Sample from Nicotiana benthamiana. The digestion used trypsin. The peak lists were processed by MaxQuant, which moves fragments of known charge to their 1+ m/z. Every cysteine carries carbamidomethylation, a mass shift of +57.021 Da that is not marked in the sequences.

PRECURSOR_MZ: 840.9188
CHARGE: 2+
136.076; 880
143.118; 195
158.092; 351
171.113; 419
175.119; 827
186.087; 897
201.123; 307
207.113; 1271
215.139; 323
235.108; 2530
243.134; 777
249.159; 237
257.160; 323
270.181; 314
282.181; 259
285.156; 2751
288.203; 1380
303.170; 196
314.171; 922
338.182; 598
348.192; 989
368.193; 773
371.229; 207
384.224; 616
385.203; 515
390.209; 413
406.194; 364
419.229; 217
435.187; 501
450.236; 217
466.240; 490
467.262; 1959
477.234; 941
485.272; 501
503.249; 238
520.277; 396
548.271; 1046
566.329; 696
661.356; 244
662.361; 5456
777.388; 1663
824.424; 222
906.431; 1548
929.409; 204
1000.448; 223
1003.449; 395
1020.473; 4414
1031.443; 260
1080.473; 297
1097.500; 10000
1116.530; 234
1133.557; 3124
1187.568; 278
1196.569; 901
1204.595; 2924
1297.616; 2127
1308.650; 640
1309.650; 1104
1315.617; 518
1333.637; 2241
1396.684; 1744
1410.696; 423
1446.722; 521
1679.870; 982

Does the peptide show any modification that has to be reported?
None.

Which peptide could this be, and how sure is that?
AYIEALNEDPVQYR
How sure: 99%
Alternative assignments: none found

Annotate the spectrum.
136.076	immonium Y
158.092	y1-NH3+
175.119	y1+
207.113	a2+
215.139	internal-IE-CO
235.108	b2+
243.134	internal-IE
314.171	internal-IEA
338.182	y2+
348.192	b3+
406.194	internal-YIE
466.240	y3+
477.234	b4+
520.277	a5+
548.271	b5+
661.356	b6+
662.361	y5+
777.388	y6+
906.431	y7+
1003.449	y8-NH3+
1020.473	y8+
1116.530	b10+
1133.557	y9+
1187.568	y10-NH3+
1204.595	y10+
1315.617	y11-H2O+
1333.637	y11+
1446.722	y12+